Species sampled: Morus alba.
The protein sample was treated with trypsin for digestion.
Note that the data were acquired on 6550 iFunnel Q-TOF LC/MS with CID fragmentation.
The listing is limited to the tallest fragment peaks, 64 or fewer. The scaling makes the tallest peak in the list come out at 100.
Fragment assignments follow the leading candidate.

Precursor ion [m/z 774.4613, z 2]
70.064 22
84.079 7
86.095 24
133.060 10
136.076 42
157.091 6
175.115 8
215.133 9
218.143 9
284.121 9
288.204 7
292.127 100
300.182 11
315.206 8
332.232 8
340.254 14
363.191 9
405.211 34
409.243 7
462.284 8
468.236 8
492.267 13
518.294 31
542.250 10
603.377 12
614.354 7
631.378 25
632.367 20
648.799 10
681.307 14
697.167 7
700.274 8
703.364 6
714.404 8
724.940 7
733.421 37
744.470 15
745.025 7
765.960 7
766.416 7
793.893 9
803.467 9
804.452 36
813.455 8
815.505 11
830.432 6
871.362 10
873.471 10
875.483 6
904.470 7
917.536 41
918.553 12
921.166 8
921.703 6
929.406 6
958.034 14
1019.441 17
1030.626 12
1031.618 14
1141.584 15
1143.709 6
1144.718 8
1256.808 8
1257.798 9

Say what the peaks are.
mz,ion
175.115,y1
288.204,y2
632.367,y6
733.421,y7
804.452,y8
917.536,y9
1030.626,y10
1143.709,y11
1256.808,y12
292.127,b2
405.211,b3
518.294,b4
631.378,b5
744.470,b6
815.505,b7
614.354,b5-NH3
765.960,prec-NH3²⁺
86.095,imm(L/I)
136.076,imm(Y)
1144.718,y11+i

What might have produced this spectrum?
YQILIIATGSTVIR (near certain, 99%)